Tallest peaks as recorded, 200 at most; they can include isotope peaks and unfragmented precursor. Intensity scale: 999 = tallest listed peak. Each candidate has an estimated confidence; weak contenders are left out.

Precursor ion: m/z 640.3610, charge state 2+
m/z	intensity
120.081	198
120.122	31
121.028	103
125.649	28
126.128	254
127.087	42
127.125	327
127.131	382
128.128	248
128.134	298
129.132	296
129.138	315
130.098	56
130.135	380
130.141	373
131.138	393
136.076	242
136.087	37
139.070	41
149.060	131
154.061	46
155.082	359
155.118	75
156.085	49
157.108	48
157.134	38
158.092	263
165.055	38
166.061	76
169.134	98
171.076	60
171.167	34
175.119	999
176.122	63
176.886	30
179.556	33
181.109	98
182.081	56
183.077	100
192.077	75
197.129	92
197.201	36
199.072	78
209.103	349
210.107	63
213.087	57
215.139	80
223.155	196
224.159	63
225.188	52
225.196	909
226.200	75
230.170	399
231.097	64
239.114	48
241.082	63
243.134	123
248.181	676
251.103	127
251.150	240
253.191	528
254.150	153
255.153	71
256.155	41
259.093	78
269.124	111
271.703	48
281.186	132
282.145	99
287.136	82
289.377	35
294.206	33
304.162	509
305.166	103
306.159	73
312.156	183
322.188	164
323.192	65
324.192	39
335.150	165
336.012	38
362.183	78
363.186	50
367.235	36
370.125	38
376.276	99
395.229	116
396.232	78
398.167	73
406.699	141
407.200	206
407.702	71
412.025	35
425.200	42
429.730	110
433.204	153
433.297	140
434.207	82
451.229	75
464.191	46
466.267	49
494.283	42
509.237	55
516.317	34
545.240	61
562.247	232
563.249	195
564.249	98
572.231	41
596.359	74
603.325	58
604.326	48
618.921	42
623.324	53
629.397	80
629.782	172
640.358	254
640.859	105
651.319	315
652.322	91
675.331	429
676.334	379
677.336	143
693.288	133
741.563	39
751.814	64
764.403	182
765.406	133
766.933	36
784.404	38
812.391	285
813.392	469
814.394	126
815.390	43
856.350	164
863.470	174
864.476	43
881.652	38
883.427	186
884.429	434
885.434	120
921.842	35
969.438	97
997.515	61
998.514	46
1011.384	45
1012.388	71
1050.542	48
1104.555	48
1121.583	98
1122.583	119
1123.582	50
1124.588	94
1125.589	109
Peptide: [+229.1629]-YEEIVLER - firm
Chemical formula: C55[13C]4H95N12[15N]O18 | Theoretical neutral mass: 1278.7023 Da | Precursor mass error: +4.1 ppm | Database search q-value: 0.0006 | Source protein: Disks large homolog 3 (Dlg3, P70175) | Organism: Mus musculus | Order taken from the database: Y1-E3
Ion assignments: 175.119 [y1]; 304.162 [y2]; 230.170 [tag ion]; 131.138 [reporter]; 127.131 [reporter]; 130.135 [reporter]; 130.141 [reporter]; 127.125 [reporter]; 651.319 [b3]; 129.138 [reporter]; 128.134 [reporter]; 129.132 [reporter]; 158.092 [y1-NH3]; 640.358 [precursor^2]; 126.128 [reporter]; 128.128 [reporter]; 136.076 [immonium Y]; 764.403 [b4]; 863.470 [b5]; 765.406 [b4 M+1]; 640.859 [precursor^2 M+1]; 305.166 [y2 M+1]; 652.322 [b3 M+1]; 287.136 [y2-NH3]; 629.397 [y5]; 176.122 [y1 M+1]; 623.324 [a3]; 157.108 [y1-H2O]; 864.476 [b5 M+1]; 494.283 [a2]; 516.317 [y4]

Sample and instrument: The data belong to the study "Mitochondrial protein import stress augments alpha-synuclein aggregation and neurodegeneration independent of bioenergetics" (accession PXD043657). The specimen is from Mus musculus. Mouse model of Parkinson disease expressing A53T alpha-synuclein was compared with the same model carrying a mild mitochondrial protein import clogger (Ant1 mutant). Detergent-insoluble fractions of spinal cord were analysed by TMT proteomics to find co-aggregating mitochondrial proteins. The sample: material: spinal cord, Triton X-100 insoluble fraction; extract: 0.5% Triton X-100 insoluble fraction. Digestion: trypsin. Instrument of acquisition: Orbitrap Fusion Lumos.